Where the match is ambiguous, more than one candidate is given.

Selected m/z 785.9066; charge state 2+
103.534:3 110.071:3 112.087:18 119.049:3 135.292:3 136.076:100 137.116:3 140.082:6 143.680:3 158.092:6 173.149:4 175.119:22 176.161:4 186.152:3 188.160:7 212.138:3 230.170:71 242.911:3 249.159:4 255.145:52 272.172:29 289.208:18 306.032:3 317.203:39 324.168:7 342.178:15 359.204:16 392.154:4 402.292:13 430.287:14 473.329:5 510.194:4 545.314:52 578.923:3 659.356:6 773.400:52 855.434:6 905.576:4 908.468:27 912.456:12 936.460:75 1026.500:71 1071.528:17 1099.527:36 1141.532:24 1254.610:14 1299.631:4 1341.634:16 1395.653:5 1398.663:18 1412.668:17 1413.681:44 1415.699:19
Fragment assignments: 175.119 = y(1); 272.172 = y(2); 359.204 = y(3); 855.434 = y(7); 912.456 = y(8); 1026.500 = y(9); 1141.532 = y(10); 1254.610 = y(11); 317.203 = b(1); 430.287 = b(2); 545.314 = b(3); 659.356 = b(4); 773.400 = b(6); 936.460 = b(7); 1099.527 = b(8); 1299.631 = b(10); 158.092 = y(1)-NH3; 255.145 = y(2)-NH3; 342.178 = y(3)-NH3; 289.208 = a(1); 402.292 = a(2); 908.468 = a(7); 1071.528 = a(8); 392.154 = int(NGGY); 112.087 = immonium R-NH3; 136.076 = immonium Y; 230.170 = intact tag
Interpretation: (tmt)-SLDNGGYYISPR
Confidence in the match: 99%
PTMs: a TMT 6/10/11-plex tag on the N-terminus | Precursor error: -0.2 ppm | Matched intensity: 81% | Protein: Tyrosine-protein kinase Lyn (LYN, P07948) | Position in protein: 187-198 | Protein's organism: Homo sapiens

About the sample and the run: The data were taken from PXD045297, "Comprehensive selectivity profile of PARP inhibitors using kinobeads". The sample derives from Homo sapiens. Recorded for this sample: material: lysate mix of HEK293, K-562, HepG2 cells and placenta; method: kinobeads pull-down, TMT labelled. The digesting enzyme was trypsin.